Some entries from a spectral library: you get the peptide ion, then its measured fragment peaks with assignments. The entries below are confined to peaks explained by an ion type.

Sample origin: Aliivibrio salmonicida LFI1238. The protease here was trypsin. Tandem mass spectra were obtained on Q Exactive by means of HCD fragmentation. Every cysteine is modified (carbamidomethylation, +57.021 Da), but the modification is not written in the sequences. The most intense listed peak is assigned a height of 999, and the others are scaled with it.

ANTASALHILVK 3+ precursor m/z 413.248
86.097:999 "L/I immonium"
87.056:51 "N immonium"
110.072:282 "H immonium"
129.102:259 "y1-H2O"
130.086:208 "y1-NH3"
131.082:70 "int AS-CO"
141.066:201 "int AS-H2O"
145.097:201 "int TA-CO"
147.113:297 "y1"
155.082:37 "int TA-H2O"
157.134:59 "int AL-CO"
158.092:56 "a2"
159.077:66 "int AS"
169.061:163 "b2-NH3"
173.092:102 "int TA"
185.128:36 "int AL"
186.087:164 "b2"
188.103:35 "int NT-CO"
198.087:35 "int NT-H2O"
199.181:261 "int IL-CO"
216.098:36 "int NT"
223.155:41 "int LH-CO"
227.175:109 "int IL"
246.181:93 "y2"
251.150:77 "int LH"
269.124:90 "b3-H2O"
270.108:44 "b3-NH3"
305.208:53 "y5++"
359.265:72 "y3"
361.750:69 "y6++"
364.234:64 "int LHI"
397.268:40 "y7++"
409.220:58 "int SALH"
440.785:113 "y8++"
472.349:72 "y4"
476.303:37 "y9++"
609.409:97 "y5"
722.492:51 "y6"
880.561:51 "y8"
Assignment confidence: 0.99

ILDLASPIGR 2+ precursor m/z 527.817
86.097:999 "L/I immonium"
157.134:16 "int LA-CO"
175.119:49 "y1"
183.149:16 "int PI-CO"
185.128:21 "int LA"
199.180:364 "a2"
201.123:45 "int LD-CO"
211.144:10 "int PI"
227.175:121 "b2"
229.118:44 "int LD"
232.140:16 "y2"
268.165:14 "int PIG"
300.155:35 "int DLA"
342.202:155 "b3"
413.239:18 "int LDLA"
425.250:16 "y4-NH3"
442.277:70 "y4"
600.346:138 "y6"
713.430:58 "y7"
828.457:130 "y8"
941.544:13 "y9"
Assignment confidence: 0.99

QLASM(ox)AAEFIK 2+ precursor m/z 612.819
86.097:999 "L/I immonium"
101.071:161 "a1"
102.055:72 "E immonium"
120.081:508 "F immonium"
129.102:489 "y1-H2O"
130.086:346 "y1-NH3"
131.081:96 "int AS-CO"
141.066:125 "int AS-H2O"
143.081:71 "int AA"
147.113:586 "y1"
157.133:119 "int LA-CO"
159.076:73 "int AS"
185.128:48 "int LA"
201.087:42 "int AE"
214.155:643 "a2"
217.064:69 "int SM(ox)-H2O"
224.139:213 "b2-H2O"
225.123:138 "b2-NH3"
235.074:60 "int SM(ox)"
242.150:193 "b2"
260.196:168 "y2"
272.124:63 "int AAE"
295.176:67 "b3-H2O"
296.160:125 "b3-NH3"
306.111:73 "int ASM(ox)"
313.187:116 "b3"
348.154:63 "int AEF"
383.192:48 "b4-NH3"
407.264:171 "y3"
419.192:77 "int LASM(ox)"
536.309:90 "y4"
603.812:166 "precursor-H2O++"
607.347:121 "y5"
678.381:267 "y6"
761.418:60 "y7-CH4SO"
800.359:95 "b8-H2O"
825.417:63 "y7"
848.450:103 "y8-CH4SO"
912.447:79 "y8"
919.490:135 "y9-CH4SO"
947.426:73 "b9-H2O"
983.485:94 "y9"
Assignment confidence: 0.99

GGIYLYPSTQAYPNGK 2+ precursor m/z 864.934
129.102:331 "y1-H2O"
130.086:78 "y1-NH3"
136.076:765 "Y immonium"
143.118:93 "int GI-CO"
147.113:144 "y1"
171.113:83 "int GI"
186.124:72 "y2-H2O"
187.108:94 "y2-NH3"
200.139:148 "a3"
204.134:183 "y2"
207.113:76 "int AY-CO"
212.103:174 "int PN"
228.134:537 "b3"
235.108:96 "int AY"
249.160:341 "int IY-CO"
277.154:299 "int IY"
301.150:106 "y3-NH3"
318.178:102 "y3"
334.175:78 "int GIY"
363.202:366 "a4"
391.197:458 "b4"
397.219:114 "y4-H2O"
398.202:138 "y4-NH3"
414.198:145 "int PSTQ"
415.229:999 "y4"
476.286:371 "a5"
485.235:204 "int PSTQA"
504.281:189 "b5"
531.764:71 "y10++"
578.293:251 "y5"
648.298:222 "int PSTQAY"
649.329:114 "y6"
878.436:68 "y8"
965.469:73 "y9"
1045.499:74 "y10-NH3"
1062.521:888 "y10"
1225.583:216 "y11"
Assignment confidence: 0.99

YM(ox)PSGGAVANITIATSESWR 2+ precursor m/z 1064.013
157.097:73 "int PS-CO"
159.091:87 "W immonium"
167.081:56 "int PS-H2O"
175.119:301 "y1"
185.092:118 "int PS"
186.087:85 "int AN"
217.082:60 "int SE"
224.103:79 "int PSG-H2O"
228.134:76 "int NI"
242.113:116 "int PSG"
245.095:56 "int M(ox)P"
247.108:96 "b2-CH4SO"
273.119:103 "int SGGA"
274.118:56 "int SW"
285.155:70 "int VAN"
299.135:189 "int PSGG"
311.106:448 "b2"
361.199:79 "y2"
370.172:625 "int PSGGA"
448.230:240 "y3"
469.240:432 "int PSGGAV"
577.273:60 "y4"
616.272:137 "b7-CH4SO"
664.305:191 "y5"
680.269:79 "b7"
715.341:80 "b8-CH4SO"
765.351:278 "y6"
779.339:65 "b8"
836.388:754 "y7"
908.963:286 "y18++"
949.474:316 "y8"
1032.510:102 "y9-H2O"
1050.521:932 "y9"
1163.606:322 "y10"
1260.623:57 "y11-NH3"
1277.649:613 "y11"
1348.686:999 "y12"
1447.755:407 "y13"
1518.793:131 "y14"
1575.812:153 "y15"
1632.834:252 "y16"
1719.870:93 "y17"
1799.902:58 "y18-NH3"
1816.919:567 "y18"
Assignment confidence: 0.99